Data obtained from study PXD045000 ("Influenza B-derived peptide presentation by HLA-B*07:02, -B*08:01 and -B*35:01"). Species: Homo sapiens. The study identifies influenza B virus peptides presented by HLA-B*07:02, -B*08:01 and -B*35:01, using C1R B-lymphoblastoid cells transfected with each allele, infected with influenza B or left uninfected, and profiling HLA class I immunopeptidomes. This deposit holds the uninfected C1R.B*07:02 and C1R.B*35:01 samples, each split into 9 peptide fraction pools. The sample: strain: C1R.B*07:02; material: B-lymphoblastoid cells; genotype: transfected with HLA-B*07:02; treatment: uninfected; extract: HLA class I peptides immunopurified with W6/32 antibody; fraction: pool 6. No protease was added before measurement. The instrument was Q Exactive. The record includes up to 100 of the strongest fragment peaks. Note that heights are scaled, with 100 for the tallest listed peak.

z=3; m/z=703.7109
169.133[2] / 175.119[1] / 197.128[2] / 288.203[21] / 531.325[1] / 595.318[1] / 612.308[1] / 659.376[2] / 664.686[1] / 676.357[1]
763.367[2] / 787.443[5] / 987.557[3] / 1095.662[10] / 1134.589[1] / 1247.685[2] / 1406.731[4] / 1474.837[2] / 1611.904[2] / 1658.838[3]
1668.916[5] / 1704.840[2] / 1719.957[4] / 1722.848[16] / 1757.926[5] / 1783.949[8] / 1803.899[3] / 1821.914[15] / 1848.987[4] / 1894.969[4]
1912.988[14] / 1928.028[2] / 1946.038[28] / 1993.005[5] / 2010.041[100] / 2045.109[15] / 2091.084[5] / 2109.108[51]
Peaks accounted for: y1 at 175.119, y2 at 288.203, y4 at 531.325, y5 at 659.376, y6 at 787.443, y8 at 987.557, y9 at 1134.589, y10 at 1247.685, y12 at 1474.837, y13 at 1611.904, y14 at 1668.916, y15 at 1783.949, y15+++ at 595.318, y16 at 1912.988, y17 at 2010.041, b2 at 197.128, b7 at 763.367, b16 at 1821.914, y15-CH4SO at 1719.957, y16-CH4SO at 1848.987, y16-H2O at 1894.969, y17-CH4SO at 1946.038, y17-NH3 at 1993.005, b16-CH4SO at 1757.926, b16-H2O at 1803.899, a2 at 169.133, prec at 2109.108
Putative peptide: VPEDGHKVIM(+15.99)SLQQKDLR 99%
PTMs: oxidation on M10
Chemical formula: C90H153N27O29S
Calculated mass: 2108.1048 Da
Precursor error: +2.9 ppm
Cleavages seen: 15 of 17
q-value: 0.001
Species: Homo sapiens
Neutral mass: 2108.111 Da